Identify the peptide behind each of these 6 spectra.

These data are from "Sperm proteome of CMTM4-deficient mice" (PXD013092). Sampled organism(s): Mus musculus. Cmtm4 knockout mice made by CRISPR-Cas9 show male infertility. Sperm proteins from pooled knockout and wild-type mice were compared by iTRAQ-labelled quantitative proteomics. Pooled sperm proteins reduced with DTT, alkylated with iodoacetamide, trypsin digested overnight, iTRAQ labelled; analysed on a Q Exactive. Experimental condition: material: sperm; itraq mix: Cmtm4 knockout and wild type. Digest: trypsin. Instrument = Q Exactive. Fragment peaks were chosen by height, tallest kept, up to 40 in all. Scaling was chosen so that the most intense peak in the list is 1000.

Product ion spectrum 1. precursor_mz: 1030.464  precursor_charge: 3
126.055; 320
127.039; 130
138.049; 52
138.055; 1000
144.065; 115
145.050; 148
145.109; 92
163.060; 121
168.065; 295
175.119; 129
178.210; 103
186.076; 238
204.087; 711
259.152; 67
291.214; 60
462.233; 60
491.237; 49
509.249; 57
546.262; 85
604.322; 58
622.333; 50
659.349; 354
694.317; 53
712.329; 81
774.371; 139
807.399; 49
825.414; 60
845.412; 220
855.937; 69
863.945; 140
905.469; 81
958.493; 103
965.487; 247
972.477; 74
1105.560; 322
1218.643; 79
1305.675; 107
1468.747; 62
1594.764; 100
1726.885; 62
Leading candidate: [iTRAQ4plex]-NYSIFLADINQER carrying about 1362 Da of N-glycan of unsettled composition (confidence 90%)
Fragment ions:
| m/z | ion |
|---|---|
| 138.055 | ox HexNAc fragment |
| 144.065 | ox HexNAc fragment |
| 145.109 | cleaved tag |
| 168.065 | ox HexNAc-2H2O |
| 175.119 | y1 |
| 186.076 | ox HexNAc-H2O |
| 204.087 | ox HexNAc |
| 259.152 | b1 |
| 491.237 | b3-H2O |
| 509.249 | b3 |
| 546.262 | y4 |
| 604.322 | b4-H2O |
| 622.333 | b4 |
| 659.349 | y5 |
| 774.371 | y6 |
| 845.412 | y7 |
| 863.945 | Y0^2+ |
| 958.493 | y8 |
| 965.487 | Y1^2+ |
| 1105.560 | y9 |
| 1218.643 | y10 |
| 1305.675 | y11 |
| 1468.747 | y12 |
| 1726.885 | Y0 |

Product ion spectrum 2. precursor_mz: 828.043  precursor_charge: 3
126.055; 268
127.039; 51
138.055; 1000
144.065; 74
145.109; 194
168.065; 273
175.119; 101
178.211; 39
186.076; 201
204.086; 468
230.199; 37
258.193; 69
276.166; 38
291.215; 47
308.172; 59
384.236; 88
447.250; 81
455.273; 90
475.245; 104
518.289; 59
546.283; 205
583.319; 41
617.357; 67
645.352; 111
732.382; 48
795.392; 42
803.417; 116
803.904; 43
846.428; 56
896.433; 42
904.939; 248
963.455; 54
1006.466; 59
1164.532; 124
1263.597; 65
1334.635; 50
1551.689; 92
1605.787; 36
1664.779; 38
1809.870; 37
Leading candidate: [iTRAQ4plex]-IGC[Carbamidomethyl]AVSNC[Carbamidomethyl]PNLTR plus an N-glycan near 876 Da; its composition is open (confidence 90%)
Fragment ions:
| m/z | ion |
|---|---|
| 138.055 | ox HexNAc fragment |
| 144.065 | ox HexNAc fragment |
| 145.109 | cleaved tag |
| 168.065 | ox HexNAc-2H2O |
| 175.119 | y1 |
| 186.076 | ox HexNAc-H2O |
| 204.086 | ox HexNAc |
| 230.199 | a1 |
| 258.193 | b1 |
| 276.166 | y2 |
| 447.250 | a3 |
| 475.245 | b3 |
| 518.289 | a4 |
| 546.283 | b4 |
| 583.319 | y5-NH3 |
| 617.357 | a5 |
| 645.352 | b5 |
| 732.382 | b6 |
| 846.428 | b7 |
| 904.939 | Y1^2+ |
| 1006.466 | b8 |
| 1605.787 | Y0 |

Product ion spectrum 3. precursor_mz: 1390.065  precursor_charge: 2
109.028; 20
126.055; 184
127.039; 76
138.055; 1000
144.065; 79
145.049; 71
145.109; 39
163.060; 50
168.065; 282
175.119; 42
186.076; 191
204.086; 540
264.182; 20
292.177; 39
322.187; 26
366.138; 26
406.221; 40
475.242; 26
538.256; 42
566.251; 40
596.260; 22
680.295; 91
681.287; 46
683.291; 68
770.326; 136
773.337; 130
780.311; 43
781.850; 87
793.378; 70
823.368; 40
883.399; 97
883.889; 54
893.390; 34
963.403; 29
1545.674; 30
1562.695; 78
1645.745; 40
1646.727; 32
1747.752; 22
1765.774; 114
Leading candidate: [iTRAQ4plex]-FNC[Carbamidomethyl]N[Glycan:HexNAc2Hex5]ISSC[Carbamidomethyl]NFR (confidence 90%)
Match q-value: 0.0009
Fragment ions:
| m/z | ion |
|---|---|
| 138.055 | ox HexNAc fragment |
| 144.065 | ox HexNAc fragment |
| 145.109 | cleaved tag |
| 168.065 | ox HexNAc-2H2O |
| 175.119 | y1 |
| 186.076 | ox HexNAc-H2O |
| 204.086 | ox HexNAc |
| 264.182 | a1 |
| 292.177 | b1 |
| 322.187 | y2 |
| 366.138 | ox HexHexNAc |
| 406.221 | b2 |
| 538.256 | a3 |
| 566.251 | b3 |
| 596.260 | y4 |
| 680.295 | b4 |
| 683.291 | y5 |
| 770.326 | y6 |
| 781.850 | Y0^2+ |
| 793.378 | b5 |
| 1562.695 | Y0 |
| 1765.774 | Y1 |

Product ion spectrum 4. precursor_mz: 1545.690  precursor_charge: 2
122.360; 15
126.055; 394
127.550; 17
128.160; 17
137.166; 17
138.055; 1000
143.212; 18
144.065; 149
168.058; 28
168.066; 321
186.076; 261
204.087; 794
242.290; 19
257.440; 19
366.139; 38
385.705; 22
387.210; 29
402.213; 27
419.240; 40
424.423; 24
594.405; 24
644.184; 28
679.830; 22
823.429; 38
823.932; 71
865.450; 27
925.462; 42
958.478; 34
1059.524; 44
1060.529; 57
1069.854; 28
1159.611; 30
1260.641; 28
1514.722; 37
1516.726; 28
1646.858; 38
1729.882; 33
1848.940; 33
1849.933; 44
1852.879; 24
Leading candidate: [iTRAQ4plex]-NQTVTATFGYPFR with an N-glycan of about 1445 Da, composition not settled (confidence 90%)
Fragment ions:
| m/z | ion |
|---|---|
| 138.055 | ox HexNAc fragment |
| 144.065 | ox HexNAc fragment |
| 168.066 | ox HexNAc-2H2O |
| 186.076 | ox HexNAc-H2O |
| 204.087 | ox HexNAc |
| 366.139 | ox HexHexNAc |
| 387.210 | b2 |
| 402.213 | y3-NH3 |
| 419.240 | y3 |
| 823.429 | Y0^2+ |
| 823.932 | Y0^2+ isotope |
| 958.478 | y8 |
| 1059.524 | y9 |
| 1060.529 | y9 isotope |
| 1848.940 | Y1 |
| 1849.933 | Y1 isotope |

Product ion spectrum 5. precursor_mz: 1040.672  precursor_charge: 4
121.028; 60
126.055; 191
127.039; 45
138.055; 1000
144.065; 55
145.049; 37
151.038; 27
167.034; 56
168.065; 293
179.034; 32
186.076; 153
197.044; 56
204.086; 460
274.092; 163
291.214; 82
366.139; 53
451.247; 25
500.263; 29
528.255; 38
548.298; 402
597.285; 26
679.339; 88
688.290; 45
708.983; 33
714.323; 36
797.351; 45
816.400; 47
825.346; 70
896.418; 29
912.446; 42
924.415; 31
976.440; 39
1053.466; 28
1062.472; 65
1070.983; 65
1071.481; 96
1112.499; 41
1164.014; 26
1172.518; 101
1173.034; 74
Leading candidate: [iTRAQ4plex]-YGYC[Carbamidomethyl]HVENGTHMPC[Carbamidomethyl]K[iTRAQ4plex] plus an N-glycan near 2019 Da; its composition is open (confidence 90%)
Fragment ions:
| m/z | ion |
|---|---|
| 138.055 | ox HexNAc fragment |
| 144.065 | ox HexNAc fragment |
| 168.065 | ox HexNAc-2H2O |
| 186.076 | ox HexNAc-H2O |
| 204.086 | ox HexNAc |
| 274.092 | ox NeuAc-H2O |
| 291.214 | y1 |
| 366.139 | ox HexHexNAc |
| 451.247 | y2 |
| 500.263 | a3 |
| 528.255 | b3 |
| 548.298 | y3 |
| 679.339 | y4 |
| 688.290 | b4 |
| 714.323 | Y0^3+ |
| 797.351 | b12^2+ |
| 816.400 | y5 |
| 825.346 | b5 |
| 896.418 | a6 |
| 924.415 | b6 |
| 1053.466 | b7 |
| 1070.983 | Y0^2+ |
| 1071.481 | y8-NH3 |
| 1172.518 | Y1^2+ |

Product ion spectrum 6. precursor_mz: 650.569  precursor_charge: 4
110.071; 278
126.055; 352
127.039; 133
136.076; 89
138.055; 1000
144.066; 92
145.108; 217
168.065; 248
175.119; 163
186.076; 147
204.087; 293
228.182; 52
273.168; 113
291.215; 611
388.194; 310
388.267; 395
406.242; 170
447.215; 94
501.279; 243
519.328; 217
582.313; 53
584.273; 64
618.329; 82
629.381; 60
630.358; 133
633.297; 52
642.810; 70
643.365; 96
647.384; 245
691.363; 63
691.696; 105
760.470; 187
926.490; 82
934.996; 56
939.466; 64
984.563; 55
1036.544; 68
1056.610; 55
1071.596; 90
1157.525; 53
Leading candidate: [iTRAQ4plex]-MGN[Glycan:HexNAc2Hex2]HTLSSHLQIDK[iTRAQ4plex] (confidence 90%)
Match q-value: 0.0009
Fragment ions:
| m/z | ion |
|---|---|
| 110.071 | Imm-H |
| 138.055 | ox HexNAc fragment |
| 144.066 | ox HexNAc fragment |
| 145.108 | cleaved tag |
| 168.065 | ox HexNAc-2H2O |
| 186.076 | ox HexNAc-H2O |
| 204.087 | ox HexNAc |
| 291.215 | y1 |
| 406.242 | y2 |
| 447.215 | b3 |
| 519.328 | y3 |
| 584.273 | b4 |
| 629.381 | y4-H2O |
| 630.358 | y4-NH3 |
| 643.365 | y10^2+ |
| 647.384 | y4 |
| 691.363 | Y1^3+ |
| 691.696 | Y1^3+ isotope |
| 760.470 | y5 |
| 934.996 | Y0^2+ |
| 984.563 | y7 |
| 1036.544 | Y1^2+ |
| 1071.596 | y8 |